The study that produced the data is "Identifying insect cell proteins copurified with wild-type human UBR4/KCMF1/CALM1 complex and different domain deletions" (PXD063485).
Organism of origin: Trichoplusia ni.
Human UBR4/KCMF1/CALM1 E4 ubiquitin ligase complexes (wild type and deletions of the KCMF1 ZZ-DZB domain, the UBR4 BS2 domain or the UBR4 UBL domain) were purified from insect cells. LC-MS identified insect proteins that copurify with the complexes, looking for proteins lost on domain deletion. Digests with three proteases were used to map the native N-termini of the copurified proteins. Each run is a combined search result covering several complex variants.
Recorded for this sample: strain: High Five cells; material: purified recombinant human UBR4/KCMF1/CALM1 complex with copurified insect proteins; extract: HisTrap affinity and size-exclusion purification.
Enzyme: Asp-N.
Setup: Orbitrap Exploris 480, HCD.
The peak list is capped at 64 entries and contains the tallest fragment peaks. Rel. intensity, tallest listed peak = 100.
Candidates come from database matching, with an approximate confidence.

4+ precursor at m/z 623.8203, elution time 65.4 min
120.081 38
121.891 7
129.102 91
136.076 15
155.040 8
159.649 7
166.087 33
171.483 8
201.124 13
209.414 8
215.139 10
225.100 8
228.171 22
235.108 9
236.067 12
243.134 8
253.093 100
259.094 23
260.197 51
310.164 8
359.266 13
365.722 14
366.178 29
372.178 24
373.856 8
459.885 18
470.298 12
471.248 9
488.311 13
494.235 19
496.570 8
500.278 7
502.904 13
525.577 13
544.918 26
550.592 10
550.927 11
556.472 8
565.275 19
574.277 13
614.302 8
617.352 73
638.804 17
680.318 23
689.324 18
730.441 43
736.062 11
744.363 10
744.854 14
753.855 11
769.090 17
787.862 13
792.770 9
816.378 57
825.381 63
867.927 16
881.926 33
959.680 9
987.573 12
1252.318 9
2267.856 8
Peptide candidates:
1) DHIQAKTESHETQSGIIEEVKL - 99%
Precursor mass error: -1.3 ppm
Share of listed intensity explained: 63%
Cleavages seen: 14 of 21
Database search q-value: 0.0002
Protein match: Uncharacterized protein LOC113504913 (LOC113504913, A0A7E5WSE6)
Protein positions: 646-667
Species: Trichoplusia ni
Order not shown by the fragments: D1-H2, K6-H10, S14-G15, K21-L22
Labelled peaks:
120.081 38 ?
121.891 7 ?
129.102 91 ?
136.076 15 ?
155.040 8 ?
159.649 7 ?
166.087 33 ?
171.483 8 ?
201.124 13 ?
209.414 8 ?
215.139 10 int(IE-CO)
225.100 8 a2
228.171 22 int(VK)
235.108 9 ?
236.067 12 ?
243.134 8 int(IE)
253.093 100 b2
259.094 23 int(EE)
260.197 51 y2
310.164 8 ?
359.266 13 y3
365.722 14 y6++
366.178 29 b3
372.178 24 int(IEE)
373.856 8 ?
459.885 18 b12+++
470.298 12 y4-H2O
471.248 9 int(IEEV)
488.311 13 y4
494.235 19 b4
496.570 8 ?
500.278 7 ?
502.904 13 ?
525.577 13 ?
544.918 26 ?
550.592 10 b15+++
550.927 11 b15+++ isotope
556.472 8 ?
565.275 19 b5
574.277 13 b10++
614.302 8 ?
617.352 73 y5
638.804 17 b11++
680.318 23 b12-H2O++
689.324 18 b12++
730.441 43 y6
736.062 11 ?
744.363 10 ?
744.854 14 ?
753.855 11 ?
769.090 17 ?
787.862 13 b14-H2O++
792.770 9 ?
816.378 57 b15-H2O++
825.381 63 b15++
867.927 16 ?
881.926 33 b16++
959.680 9 ?
987.573 12 y9
1252.318 9 ?
2267.856 8 ?